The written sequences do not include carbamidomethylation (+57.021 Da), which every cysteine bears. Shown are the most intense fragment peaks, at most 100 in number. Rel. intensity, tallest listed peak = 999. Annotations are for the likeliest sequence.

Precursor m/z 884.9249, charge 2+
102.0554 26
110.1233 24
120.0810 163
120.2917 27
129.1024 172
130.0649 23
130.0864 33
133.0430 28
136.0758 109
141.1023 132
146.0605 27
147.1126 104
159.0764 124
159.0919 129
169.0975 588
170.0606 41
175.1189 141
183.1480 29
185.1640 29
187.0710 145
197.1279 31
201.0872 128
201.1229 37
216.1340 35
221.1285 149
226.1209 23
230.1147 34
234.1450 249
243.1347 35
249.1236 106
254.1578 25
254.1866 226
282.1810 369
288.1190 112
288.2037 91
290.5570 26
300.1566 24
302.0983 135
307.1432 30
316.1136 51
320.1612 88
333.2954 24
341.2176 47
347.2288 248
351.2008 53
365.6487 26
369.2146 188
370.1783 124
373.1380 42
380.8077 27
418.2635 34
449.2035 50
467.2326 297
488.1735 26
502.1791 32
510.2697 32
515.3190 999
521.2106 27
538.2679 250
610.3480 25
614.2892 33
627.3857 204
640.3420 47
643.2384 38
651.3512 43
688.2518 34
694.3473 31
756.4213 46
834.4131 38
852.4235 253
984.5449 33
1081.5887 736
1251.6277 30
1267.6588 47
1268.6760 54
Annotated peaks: 102.0554 is immonium E | 159.0764 is a2 | 159.0919 is immonium W | 175.1189 is y1 | 187.0710 is b2 | 288.2037 is y2 | 302.0983 is b3 | 316.1136 is int EDA | 373.1380 is b4 | 502.1791 is b5 | 610.3480 is y5-NH3 | 627.3857 is y5 | 688.2518 is b6 | 756.4213 is y6 | 984.5449 is y8 | 1081.5887 is y9 | 1267.6588 is y10
Possible peptides:
1) GEDAEWPVEEPLELR [0.99]
PTMs: none
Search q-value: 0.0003
Source protein: Uncharacterized protein (PHATRDRAFT_45205, B7FWU2)
Protein positions: 101-115
Order taken from the database: G1-E2, V8-E9, P11-E13

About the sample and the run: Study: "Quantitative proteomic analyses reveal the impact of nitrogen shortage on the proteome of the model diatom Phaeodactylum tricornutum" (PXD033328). The sample was taken from Phaeodactylum tricornutum. Sample details: strain: Pt1 CCMP2561; material: cells; time: 7 days. Proteolysis was carried out with trypsin. The measurements used Q Exactive HF as the mass spectrometer and HCD for fragmentation.